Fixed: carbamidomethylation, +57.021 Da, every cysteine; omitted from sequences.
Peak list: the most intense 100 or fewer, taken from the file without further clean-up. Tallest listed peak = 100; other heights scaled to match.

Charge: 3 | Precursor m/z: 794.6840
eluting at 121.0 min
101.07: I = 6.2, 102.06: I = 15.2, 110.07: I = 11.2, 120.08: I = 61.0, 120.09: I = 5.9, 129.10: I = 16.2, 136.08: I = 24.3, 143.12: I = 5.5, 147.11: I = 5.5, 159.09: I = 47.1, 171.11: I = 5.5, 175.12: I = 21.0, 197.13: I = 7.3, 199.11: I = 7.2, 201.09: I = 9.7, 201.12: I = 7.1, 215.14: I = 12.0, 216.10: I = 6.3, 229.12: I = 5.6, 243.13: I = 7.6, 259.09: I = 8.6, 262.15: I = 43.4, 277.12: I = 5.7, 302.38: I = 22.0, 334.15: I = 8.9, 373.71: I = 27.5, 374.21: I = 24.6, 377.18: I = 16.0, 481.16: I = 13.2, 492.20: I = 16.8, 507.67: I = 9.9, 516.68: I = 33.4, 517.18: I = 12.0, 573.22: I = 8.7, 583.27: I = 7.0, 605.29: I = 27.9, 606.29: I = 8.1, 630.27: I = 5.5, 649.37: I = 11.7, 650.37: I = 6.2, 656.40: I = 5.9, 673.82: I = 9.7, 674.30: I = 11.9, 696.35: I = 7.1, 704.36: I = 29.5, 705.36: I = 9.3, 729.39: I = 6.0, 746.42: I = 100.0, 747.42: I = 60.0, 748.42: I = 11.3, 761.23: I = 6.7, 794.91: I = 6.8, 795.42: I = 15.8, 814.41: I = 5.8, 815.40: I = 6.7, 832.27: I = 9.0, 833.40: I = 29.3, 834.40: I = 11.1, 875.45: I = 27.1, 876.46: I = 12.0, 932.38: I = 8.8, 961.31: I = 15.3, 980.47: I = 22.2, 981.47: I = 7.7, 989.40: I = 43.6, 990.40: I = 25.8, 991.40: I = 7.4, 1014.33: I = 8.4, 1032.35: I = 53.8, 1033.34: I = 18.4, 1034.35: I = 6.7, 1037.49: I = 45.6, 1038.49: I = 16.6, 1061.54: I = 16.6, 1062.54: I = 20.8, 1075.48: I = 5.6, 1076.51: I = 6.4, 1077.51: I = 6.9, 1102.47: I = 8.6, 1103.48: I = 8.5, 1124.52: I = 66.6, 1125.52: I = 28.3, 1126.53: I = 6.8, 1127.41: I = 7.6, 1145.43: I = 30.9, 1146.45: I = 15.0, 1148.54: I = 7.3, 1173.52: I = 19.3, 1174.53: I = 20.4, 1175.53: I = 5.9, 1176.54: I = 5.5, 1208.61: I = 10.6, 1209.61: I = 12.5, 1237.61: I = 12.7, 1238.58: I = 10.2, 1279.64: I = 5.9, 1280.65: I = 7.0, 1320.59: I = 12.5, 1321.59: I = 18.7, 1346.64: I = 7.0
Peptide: ESHCSCAEALLSGFEVIDDSR (99%)
Mods: only the fixed ones; Elemental formula: C97H152N28O38S2; Theoretical neutral mass: 2381.0264 Da; Mass error: +1.6 ppm; Share of listed intensity explained: 47%; Bonds covered: 15 of 20; Observed mass: 2381.030 Da; Order not shown by the fragments: E1-C6
Fragment ions: a(1)+ (102.06), imm H (110.07), imm F (120.08), y(1)+ (175.12), AE internal (201.09), LS internal (201.12), EV internal (229.12), y(2)+ (262.15), FE internal (277.12), y(3)+ (377.18), b(8)++ (481.16), y(4)+ (492.20), b(9)-H2O++ (507.67), b(9)++ (516.68), b(9)++ isotope (517.18), b(10)++ (573.22), y(5)+ (605.29), y(5)+ isotope (606.29), y(6)+ (704.36), y(6)+ isotope (705.36), b(6)+ (761.23), b(7)+ (832.27), y(7)+ (833.40), y(7)+ isotope (834.40), b(8)+ (961.31), y(8)+ (980.47), y(8)+ isotope (981.47), b(9)-H2O+ (1014.33), b(9)+ (1032.35), b(9)+ isotope (1033.34), b(9)+ 2nd isotope (1034.35), y(9)+ (1037.49), y(9)+ isotope (1038.49), y(10)+ (1124.52), y(10)+ isotope (1125.52), y(10)+ 2nd isotope (1126.53), b(10)-H2O+ (1127.41), b(10)+ (1145.43), b(10)+ isotope (1146.45), y(11)+ (1237.61)
Probably co-isolated: RCELDEEGIAFWEPPTYIR, 3+, precursor 794.38. Ions: y(5)+ (649.37), b(5)+ (674.30), y(6)+ (746.42), y(7)+ (875.45), b(7)+ (932.38), b(8)+ (989.40), y(8)+ (1061.54), b(9)+ (1102.47), b(10)+ (1173.52), y(9)+ (1208.61), y(10)+ (1279.64), b(11)+ (1320.59)

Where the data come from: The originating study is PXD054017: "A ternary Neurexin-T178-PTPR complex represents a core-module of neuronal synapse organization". The study covers Mus musculus and Rattus norvegicus. The sample: material: brain membrane fraction; treatment: none (input membranes); method: Q Exactive HF-X, HCD top25. Cleaved with trypsin. Acquired with HCD fragmentation.